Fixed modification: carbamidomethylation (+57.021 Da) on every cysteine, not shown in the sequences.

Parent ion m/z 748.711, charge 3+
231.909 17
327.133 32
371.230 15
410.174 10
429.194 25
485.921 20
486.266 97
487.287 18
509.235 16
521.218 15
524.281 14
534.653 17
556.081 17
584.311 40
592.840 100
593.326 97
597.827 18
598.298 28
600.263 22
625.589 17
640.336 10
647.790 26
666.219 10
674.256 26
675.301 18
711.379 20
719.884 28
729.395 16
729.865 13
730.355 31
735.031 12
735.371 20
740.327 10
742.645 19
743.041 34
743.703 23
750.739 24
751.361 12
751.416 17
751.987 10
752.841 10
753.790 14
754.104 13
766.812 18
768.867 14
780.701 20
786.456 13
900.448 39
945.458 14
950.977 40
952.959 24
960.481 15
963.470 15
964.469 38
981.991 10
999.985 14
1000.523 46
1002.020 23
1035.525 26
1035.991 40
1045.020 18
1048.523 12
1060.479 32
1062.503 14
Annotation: 786.456 -> y8, 592.840 -> y11++ +QNR, 327.133 -> b2 +YY, 945.458 -> b7, 1060.479 -> b8 +D, 964.469 -> b16++, 999.985 -> b17++ +A, 1035.525 -> b18++ +A, 584.311 -> y11-NH3++, 719.884 -> y13-NH3++, 900.448 -> y16-NH3++, 950.977 -> y17-NH3++, 410.174 -> b3-H2O, 509.235 -> b4-H2O, 743.041 -> prec-NH3+++
Sequence: YYTVFDRDQNRVGLAEAAR
Match confidence: 90%
Also possible: none
Monoisotopic mass: 2243.1083 Da
Share of listed intensity explained: 31%
Bonds covered: 7 of 18
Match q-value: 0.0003
Protein match: Cathepsin D (CTSD, A0AC11BC28)
Species: Ovis aries
Residues the ladder does not order: T3-R7, Q9-R11, V12-E16

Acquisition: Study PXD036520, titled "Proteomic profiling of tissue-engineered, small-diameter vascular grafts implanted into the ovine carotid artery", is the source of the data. Organism(s): Ovis aries. The protease here was trypsin. Recorded on timsTOF Pro.